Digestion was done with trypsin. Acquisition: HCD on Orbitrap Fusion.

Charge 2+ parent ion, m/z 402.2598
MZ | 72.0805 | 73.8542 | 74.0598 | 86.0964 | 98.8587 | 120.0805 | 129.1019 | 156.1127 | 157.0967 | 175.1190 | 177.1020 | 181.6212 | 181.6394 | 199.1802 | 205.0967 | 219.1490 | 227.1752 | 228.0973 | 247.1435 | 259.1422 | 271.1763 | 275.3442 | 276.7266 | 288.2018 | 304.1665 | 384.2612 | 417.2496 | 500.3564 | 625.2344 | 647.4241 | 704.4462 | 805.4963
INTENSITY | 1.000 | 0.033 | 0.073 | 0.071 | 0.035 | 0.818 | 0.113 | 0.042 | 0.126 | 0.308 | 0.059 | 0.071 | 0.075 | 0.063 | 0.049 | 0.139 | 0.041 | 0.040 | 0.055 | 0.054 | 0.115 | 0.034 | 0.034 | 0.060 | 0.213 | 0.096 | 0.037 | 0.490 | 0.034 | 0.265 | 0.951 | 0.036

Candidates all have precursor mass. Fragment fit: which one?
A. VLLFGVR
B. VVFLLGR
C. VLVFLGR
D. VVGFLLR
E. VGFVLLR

The peptide is VGFVLLR (E).

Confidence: 99%
Identified fragments:
- 72.0805: imm V
- 86.0964: imm L/I
- 120.0805: imm F
- 129.1019: a2
- 157.0967: b2
- 175.1190: y1
- 177.1020: GF-CO internal
- 199.1802: LL-CO internal
- 205.0967: GF internal
- 219.1490: FV-CO internal
- 227.1752: LL internal
- 247.1435: FV internal
- 271.1763: y2-NH3
- 288.2018: y2
- 304.1665: b3
- 384.2612: y3-NH3
- 417.2496: GFVL internal
- 500.3564: y4
- 647.4241: y5
- 704.4462: y6